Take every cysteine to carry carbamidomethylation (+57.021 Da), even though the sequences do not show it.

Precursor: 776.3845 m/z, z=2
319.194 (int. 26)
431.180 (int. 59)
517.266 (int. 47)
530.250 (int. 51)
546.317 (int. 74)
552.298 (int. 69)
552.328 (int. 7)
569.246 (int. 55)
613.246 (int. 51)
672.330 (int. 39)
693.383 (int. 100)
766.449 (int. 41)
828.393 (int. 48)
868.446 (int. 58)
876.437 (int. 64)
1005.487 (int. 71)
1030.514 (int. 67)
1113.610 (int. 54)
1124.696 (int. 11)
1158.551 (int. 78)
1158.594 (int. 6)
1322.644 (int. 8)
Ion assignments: 1005.487 = b10, 1030.514 = y9, 876.437 = b9
ID: TVGYTVTGPEDTRR (tentative)
Measured neutral mass: 1550.754 Da

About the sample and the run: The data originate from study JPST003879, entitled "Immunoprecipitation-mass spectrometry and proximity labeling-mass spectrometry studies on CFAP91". Taxonomy: Mus musculus. Sample conditions: method: nanoLC-MS/MS, timsTOF Pro. The peptides come from proteins digested with trypsin.